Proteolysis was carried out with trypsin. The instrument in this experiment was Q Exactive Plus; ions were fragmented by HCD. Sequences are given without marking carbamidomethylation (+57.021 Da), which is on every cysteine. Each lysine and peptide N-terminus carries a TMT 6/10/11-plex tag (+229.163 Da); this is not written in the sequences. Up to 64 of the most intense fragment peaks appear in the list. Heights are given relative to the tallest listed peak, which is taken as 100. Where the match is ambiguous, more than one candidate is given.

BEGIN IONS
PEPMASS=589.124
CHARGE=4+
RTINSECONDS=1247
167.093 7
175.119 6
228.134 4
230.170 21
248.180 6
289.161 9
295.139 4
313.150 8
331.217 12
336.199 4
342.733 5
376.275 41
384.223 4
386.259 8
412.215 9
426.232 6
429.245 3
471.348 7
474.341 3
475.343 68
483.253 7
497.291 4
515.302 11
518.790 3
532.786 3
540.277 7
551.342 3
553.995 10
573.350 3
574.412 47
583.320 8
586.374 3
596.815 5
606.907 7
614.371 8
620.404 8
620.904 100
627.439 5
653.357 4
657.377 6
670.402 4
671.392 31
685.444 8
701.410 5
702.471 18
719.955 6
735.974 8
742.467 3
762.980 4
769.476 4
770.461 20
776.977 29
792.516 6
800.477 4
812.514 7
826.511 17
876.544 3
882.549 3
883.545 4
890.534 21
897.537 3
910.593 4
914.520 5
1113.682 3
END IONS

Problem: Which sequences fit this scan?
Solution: TPSVGVIKPTNVQVVK, probability 99%

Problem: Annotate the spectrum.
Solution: 228.13 (int. VQ); 230.17 (cleaved tag); 295.14 (int. PTN-H2O); 313.15 (int. PTN); 331.22 (b1); 376.28 (y1); 471.35 (int. IK); 475.34 (y2); 497.29 (b3-H2O); 515.30 (b3); 540.28 (int. PTNVQ); 574.41 (y3); 586.37 (a4); 614.37 (b4); 620.90 (b8²⁺); 627.44 (int. GVIK); 671.39 (b5); 685.44 (y4-NH3); 702.47 (y4); 719.96 (b10²⁺); 735.97 (y9²⁺); 742.47 (a6); 770.46 (b6); 776.98 (b11²⁺); 792.52 (y10²⁺); 826.51 (b12²⁺); 883.55 (b7); 890.53 (b13²⁺); 1113.68 (y8)

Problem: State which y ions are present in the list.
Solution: y1, y2, y3, y4, y8, y9 and y10.

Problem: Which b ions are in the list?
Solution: b1, b3, b4, b5, b6, b7, b8, b10, b11, b12 and b13.

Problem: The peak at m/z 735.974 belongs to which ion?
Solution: That peak, m/z 735.974, is y9²⁺: the last 9 residues (KPTNVQVVK), charge 2+.

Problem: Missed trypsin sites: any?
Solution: Zero missed sites.